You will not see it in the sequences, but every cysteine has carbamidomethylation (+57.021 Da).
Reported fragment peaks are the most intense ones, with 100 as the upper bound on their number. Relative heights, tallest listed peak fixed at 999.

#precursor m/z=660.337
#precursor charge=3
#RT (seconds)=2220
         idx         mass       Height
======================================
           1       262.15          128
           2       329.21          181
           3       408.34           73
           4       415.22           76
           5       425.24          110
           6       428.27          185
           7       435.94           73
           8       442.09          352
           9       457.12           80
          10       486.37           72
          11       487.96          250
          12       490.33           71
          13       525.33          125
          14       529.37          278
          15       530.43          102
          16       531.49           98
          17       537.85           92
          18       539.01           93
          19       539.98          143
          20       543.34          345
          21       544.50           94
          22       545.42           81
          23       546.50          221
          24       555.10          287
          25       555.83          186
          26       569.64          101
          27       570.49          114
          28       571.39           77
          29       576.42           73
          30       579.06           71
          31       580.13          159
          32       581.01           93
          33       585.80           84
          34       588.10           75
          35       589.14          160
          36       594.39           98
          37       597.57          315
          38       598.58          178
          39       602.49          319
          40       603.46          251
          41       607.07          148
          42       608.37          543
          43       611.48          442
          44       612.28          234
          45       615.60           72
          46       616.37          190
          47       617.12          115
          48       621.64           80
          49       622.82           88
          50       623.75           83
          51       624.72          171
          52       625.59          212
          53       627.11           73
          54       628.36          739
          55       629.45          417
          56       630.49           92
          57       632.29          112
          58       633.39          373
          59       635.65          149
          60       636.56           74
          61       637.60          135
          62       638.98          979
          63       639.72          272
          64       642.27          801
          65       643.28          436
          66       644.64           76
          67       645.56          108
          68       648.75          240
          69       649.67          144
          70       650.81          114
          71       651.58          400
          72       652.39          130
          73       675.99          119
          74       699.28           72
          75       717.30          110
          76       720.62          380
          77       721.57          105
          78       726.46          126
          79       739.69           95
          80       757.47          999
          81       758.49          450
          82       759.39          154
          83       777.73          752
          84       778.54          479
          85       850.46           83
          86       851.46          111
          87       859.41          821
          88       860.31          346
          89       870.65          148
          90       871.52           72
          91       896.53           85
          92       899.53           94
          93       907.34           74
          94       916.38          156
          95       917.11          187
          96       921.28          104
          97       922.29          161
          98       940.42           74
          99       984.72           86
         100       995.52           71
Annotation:
m/z 262.15: b2
m/z 425.24: b3
m/z 428.27: y4
m/z 435.94: y8 2+
m/z 529.37: y5
m/z 530.43: y5 isotope
m/z 585.80: y11 2+
m/z 628.36: y6
m/z 720.62: y13 2+
m/z 757.47: y7
m/z 758.49: y7 isotope
m/z 777.73: y14 2+
m/z 859.41: y15 2+
m/z 870.65: y8
m/z 871.52: y8 isotope
m/z 984.72: y9
m/z 995.52: b8
Interpretation: M(ox)NYN(deam)IRGENIEVTPALK
P(correct): 80%
Runners-up: M(ox)NYNIRGEN(deam)IEVTPALK, probability 10%
Protein match: Ribosome hibernation promotion factor (yvyD, P28368); Residues: 1-17; Organism: Bacillus subtilis

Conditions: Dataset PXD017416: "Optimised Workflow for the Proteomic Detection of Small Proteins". Organism: Bacillus subtilis subsp. subtilis str. 168. It compares small protein enrichment on small-pore solid phase material, alternative proteases to trypsin (Lys-C, Arg-C, chymotrypsin) and a proteogenomic search database, and applies the protocol to cells grown under 14 conditions. Experimental condition: strain: 168 trp+; material: cells (intracellular proteins); extract: Lys-C digest; method: LTQ Orbitrap Elite, CID. The peptides result from digestion with trypsin. The fragments were produced by CID. The fragment scans are low resolution (about ±0.5 m/z).